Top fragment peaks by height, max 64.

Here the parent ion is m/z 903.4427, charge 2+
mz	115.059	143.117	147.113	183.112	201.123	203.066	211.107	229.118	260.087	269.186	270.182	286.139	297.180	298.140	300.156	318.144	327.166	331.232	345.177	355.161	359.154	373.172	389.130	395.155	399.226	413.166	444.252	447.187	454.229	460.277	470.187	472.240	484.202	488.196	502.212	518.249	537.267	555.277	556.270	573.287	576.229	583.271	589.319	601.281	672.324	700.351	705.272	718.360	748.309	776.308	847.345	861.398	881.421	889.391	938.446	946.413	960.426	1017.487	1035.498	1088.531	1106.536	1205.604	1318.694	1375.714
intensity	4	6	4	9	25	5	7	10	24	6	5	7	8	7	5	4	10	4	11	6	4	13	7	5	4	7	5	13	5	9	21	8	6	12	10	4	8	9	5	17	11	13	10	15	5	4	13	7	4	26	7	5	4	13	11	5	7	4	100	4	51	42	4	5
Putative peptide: EVSDGIVAPGYEEEALK
How sure: confident
Mods: none
Formula: C79H124N18O30
Calculated mass: 1804.8731 Da
Precursor error: -1.2 ppm
Matched intensity: 71%
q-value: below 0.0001
Protein: Bifunctional purine biosynthesis protein ATIC (Atic, Q9CWJ9)
Species: Mus musculus
Observed mass: 1804.871 Da
Ions assigned: 147.113 y1, 201.123 a2, 203.066 internal SD, 211.107 b2-H2O, 229.118 b2, 260.087 internal SDG, 270.182 internal GIV, 286.139 internal DGI, 298.140 b3-H2O, 318.144 internal PGY, 331.232 y3, 359.154 internal VSDG, 373.172 internal SDGI, 413.166 b4-H2O, 447.187 internal PGYE, 460.277 y4, 470.187 b5-H2O, 488.196 b5, 518.249 y9^2, 573.287 a6, 576.229 internal PGYEE, 583.271 b6-H2O, 589.319 y5, 601.281 b6, 700.351 b7, 705.272 internal PGYEEE, 718.360 y6, 881.421 y7, 938.446 y8, 1017.487 y9-H2O, 1035.498 y9, 1088.531 b11, 1106.536 y10, 1205.604 y11, 1318.694 y12, 1375.714 y13

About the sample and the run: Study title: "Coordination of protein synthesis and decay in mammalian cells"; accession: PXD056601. The material is from Mus musculus. The enzyme used for digestion was trypsin. Acquisition: HCD on Orbitrap Exploris 480.